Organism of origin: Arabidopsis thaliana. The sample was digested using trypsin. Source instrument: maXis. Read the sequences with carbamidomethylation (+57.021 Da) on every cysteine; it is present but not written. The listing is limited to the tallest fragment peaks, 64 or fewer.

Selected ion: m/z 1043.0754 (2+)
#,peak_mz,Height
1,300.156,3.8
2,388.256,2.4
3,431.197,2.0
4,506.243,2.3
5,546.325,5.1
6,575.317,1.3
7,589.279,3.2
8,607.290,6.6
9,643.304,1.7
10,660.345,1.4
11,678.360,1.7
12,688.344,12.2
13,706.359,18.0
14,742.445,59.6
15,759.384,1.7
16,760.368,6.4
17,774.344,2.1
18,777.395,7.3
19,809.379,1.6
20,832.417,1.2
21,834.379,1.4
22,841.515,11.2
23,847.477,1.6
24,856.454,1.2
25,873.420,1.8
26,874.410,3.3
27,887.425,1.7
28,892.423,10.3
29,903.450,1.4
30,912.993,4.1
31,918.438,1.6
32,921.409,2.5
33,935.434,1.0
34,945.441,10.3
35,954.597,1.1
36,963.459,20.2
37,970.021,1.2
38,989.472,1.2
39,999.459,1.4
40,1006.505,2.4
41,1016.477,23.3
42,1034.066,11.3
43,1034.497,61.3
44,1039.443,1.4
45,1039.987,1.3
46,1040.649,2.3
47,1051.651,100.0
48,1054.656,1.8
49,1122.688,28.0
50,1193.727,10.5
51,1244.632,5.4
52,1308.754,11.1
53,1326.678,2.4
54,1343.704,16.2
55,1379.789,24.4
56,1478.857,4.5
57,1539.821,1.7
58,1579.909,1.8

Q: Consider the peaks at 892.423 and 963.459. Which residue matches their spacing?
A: The match is alanine (A): gap 71.036, residue mass 71.037.

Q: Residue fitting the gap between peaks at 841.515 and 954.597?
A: For a gap of 113.082, the match is leucine or isoleucine (L/I), with residue mass 113.084.

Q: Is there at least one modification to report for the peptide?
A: No, there is none to report.

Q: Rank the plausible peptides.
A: FIMNTVADAAPIVPVSAQLK, 99%

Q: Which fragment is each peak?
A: 1051.65 [y10], 1034.50 [b10], 742.45 [y7], 1122.69 [y11], 1379.79 [y14], 1016.48 [b10-H2O], 963.46 [b9], 706.36 [b6], 1343.70 [b13], 688.34 [b6-H2O], 1034.07 [precursor-H2O²⁺], 841.52 [y8], 1308.75 [y13], 1193.73 [y12], 892.42 [b8], 945.44 [b9-H2O], 777.40 [b7], 607.29 [b5], 760.37 [b7-NH3], 1244.63 [b12], 546.33 [y5], 1478.86 [y15], 912.99 [y18²⁺], 874.41 [b8-H2O], 589.28 [b5-H2O], 1006.51 [a10], 1326.68 [b13-NH3], 388.26 [y3], 506.24 [b4], 1579.91 [y16], 1539.82 [b15], 759.38 [b7-H2O], 678.36 [a6], 847.48 [y17²⁺], 954.60 [y9]

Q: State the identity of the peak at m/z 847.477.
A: That peak, m/z 847.477, is y17²⁺: the last 17 residues (NTVADAAPIVPVSAQLK), charge 2+.

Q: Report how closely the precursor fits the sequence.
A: Theoretical m/z = 1043.0743, thus error = +1.1 ppm.

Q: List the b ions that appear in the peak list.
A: b4, b5, b6, b7, b8, b9, b10, b12, b13 and b15.